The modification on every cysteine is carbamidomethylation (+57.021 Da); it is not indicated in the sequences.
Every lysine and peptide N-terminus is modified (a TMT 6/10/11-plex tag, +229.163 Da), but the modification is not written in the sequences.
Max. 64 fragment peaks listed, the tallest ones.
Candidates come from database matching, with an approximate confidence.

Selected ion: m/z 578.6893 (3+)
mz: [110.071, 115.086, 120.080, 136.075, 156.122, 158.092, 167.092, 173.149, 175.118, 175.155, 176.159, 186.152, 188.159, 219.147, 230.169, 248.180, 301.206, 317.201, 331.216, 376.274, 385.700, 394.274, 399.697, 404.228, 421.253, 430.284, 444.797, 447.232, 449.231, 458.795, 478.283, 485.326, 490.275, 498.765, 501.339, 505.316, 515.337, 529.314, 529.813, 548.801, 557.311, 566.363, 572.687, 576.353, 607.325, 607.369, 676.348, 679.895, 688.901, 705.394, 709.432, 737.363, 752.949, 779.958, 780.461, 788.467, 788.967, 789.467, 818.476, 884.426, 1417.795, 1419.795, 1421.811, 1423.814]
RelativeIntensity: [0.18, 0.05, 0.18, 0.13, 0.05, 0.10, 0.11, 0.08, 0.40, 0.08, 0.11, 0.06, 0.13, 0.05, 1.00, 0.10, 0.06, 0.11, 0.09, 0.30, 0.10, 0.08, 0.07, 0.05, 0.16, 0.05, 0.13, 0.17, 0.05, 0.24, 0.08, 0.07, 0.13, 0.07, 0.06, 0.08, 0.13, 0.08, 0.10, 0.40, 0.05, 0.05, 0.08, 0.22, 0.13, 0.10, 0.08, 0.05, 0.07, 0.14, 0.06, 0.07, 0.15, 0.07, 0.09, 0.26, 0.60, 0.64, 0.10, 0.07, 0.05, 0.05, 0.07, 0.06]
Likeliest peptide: SLKELEAEK
Posterior probability: 99%
Competing matches: none
Modifications: only the fixed ones | Precursor mass error: -4.8 ppm | Cleavages seen: 8 of 8 | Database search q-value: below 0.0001 | Protein's organism: Mus musculus | Measured neutral mass: 1733.046 Da | Stretches of unproven order: none
Identified fragments:
376.274  y1 +K
505.316  y2 +E
576.353  y3 +A
705.394  y4 +E
818.476  y5 +L
709.432  y8^2+ +LKE
317.201  b1 +S
430.284  b2 +L
394.274  b3^2+ +K
458.795  b4^2+ +E
515.337  b5^2+ +L
679.895  b8^2+ +EAE
572.687  p-H2O^3+
230.169  intact tag

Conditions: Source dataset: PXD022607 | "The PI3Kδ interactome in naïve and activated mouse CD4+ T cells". Sample from Mus musculus. Sample details: material: CD4+ T cell blasts; extract: streptavidin affinity purification; mixed: p110δ-AviTag vs control pull-down, unstimulated vs TCR-stimulated. Proteins were digested with trypsin. Precursors were fragmented using HCD; instrument: Q Exactive Plus.